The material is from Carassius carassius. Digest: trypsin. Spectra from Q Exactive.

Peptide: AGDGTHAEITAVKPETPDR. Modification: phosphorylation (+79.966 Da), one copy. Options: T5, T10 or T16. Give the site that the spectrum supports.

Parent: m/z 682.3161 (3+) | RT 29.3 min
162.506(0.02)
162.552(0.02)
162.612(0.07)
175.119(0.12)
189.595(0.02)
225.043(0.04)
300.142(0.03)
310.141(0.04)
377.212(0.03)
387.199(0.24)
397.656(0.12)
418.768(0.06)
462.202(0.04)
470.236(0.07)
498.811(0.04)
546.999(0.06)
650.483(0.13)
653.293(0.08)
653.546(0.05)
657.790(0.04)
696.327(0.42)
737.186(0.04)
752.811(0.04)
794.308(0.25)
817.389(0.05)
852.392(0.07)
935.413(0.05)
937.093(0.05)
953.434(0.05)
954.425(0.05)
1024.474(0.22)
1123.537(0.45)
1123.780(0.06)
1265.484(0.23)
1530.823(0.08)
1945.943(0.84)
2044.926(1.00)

y6 at 794.308, b11 at 1024.474 and b12 at 1123.537: consistent with T16, not with T10. Evidence: y6 at 794.308, b11 at 1024.474 and b12 at 1123.537. Fits T16. Does not fit T5. The modification is on T16: AGDGTHAEITAVKPET[Phospho]PDR.

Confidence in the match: 99%
What each peak is: 175.119 = y1; 300.142 = y5-H3PO4++; 387.199 = y3; 397.656 = y6++; 470.236 = y4-H3PO4; 696.327 = y6-H3PO4; 794.308 = y6; 852.392 = b9; 935.413 = b10-H2O; 953.434 = b10; 1024.474 = b11; 1123.537 = b12; 2044.926 = prec